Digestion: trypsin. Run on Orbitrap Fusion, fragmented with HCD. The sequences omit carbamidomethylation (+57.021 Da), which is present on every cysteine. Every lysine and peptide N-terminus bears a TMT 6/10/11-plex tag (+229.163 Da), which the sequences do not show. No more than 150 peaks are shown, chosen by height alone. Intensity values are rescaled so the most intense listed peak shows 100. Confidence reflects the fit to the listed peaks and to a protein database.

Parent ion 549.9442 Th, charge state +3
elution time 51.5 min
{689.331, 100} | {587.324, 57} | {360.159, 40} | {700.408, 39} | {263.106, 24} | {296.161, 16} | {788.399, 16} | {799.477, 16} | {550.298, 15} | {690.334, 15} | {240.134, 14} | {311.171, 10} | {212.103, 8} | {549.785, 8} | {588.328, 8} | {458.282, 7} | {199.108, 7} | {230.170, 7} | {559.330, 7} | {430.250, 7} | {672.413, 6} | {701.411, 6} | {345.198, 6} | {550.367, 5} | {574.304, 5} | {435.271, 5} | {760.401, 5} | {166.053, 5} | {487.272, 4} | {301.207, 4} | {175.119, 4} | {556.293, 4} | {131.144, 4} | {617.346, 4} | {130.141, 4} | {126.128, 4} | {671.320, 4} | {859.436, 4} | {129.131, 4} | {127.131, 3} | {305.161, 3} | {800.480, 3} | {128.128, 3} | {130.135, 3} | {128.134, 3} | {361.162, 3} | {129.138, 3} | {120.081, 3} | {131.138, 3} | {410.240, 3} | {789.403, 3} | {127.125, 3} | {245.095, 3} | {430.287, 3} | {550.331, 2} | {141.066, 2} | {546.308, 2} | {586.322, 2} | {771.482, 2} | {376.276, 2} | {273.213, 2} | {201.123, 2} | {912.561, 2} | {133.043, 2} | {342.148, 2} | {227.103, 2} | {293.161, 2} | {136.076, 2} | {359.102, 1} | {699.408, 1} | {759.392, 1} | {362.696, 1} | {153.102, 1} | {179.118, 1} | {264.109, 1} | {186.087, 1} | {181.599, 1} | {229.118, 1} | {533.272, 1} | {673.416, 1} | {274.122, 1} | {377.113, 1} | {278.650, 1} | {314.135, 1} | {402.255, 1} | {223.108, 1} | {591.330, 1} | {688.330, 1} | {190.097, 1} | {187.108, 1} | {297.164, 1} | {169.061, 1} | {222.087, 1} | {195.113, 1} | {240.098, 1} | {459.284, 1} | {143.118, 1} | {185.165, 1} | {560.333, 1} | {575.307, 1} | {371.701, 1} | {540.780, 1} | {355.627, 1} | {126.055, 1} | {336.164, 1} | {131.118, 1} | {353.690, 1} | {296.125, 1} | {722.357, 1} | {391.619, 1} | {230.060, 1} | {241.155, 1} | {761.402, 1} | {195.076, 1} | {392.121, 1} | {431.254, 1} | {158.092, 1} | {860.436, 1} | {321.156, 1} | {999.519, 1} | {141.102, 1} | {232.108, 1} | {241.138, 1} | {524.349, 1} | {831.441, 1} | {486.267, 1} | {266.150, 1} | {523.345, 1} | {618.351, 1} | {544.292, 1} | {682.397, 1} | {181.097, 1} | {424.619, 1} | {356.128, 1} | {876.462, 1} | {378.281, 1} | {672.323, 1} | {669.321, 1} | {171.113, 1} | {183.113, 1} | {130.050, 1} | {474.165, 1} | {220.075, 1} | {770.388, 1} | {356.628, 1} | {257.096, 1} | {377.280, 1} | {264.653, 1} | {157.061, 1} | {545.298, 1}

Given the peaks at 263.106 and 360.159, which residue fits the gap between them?
The match is proline (P): gap 97.053, residue mass 97.053.

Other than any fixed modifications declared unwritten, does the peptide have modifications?
Yes, specifically oxidation on M12.

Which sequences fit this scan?
  DLEIVLCSEPPM[+15.9949]: 0.99

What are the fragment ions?
587.32: b3, 360.16: y3, 700.41: b4, 263.11: y2, 296.16: y3-CH4SO, 799.48: b5, 588.33: b3 iso1, 458.28: b2, 199.11: y2-CH4SO, 230.17: intact tag, 559.33: a3, 672.41: a4, 701.41: b4 iso1, 345.20: b1, 166.05: y1, 131.14: reporter, 130.14: reporter, 126.13: reporter, 129.13: reporter, 127.13: reporter, 800.48: b5 iso1, 128.13: reporter, 130.14: reporter, 128.13: reporter, 361.16: y3 iso1, 129.14: reporter, 131.14: reporter, 127.13: reporter, 245.10: y2-H2O, 430.29: a2, 771.48: a5, 912.56: b6, 133.04: immonium C(cam), 342.15: y3-H2O, 227.10: internal EP, 359.10: internal CSE-H2O, 264.11: y2 iso1, 673.42: a4 iso1, 274.12: internal LC, 377.11: internal CSE, 314.14: internal SEP, 297.16: y3-CH4SO iso1, 195.11: internal PP, 459.28: b2 iso1, 560.33: a3 iso1, 296.13: internal SEP-H2O, 682.40: b4-H2O, 474.17: internal CSEP

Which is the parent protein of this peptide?
Calretinin (Calb2, P47728), residues 260 to 271.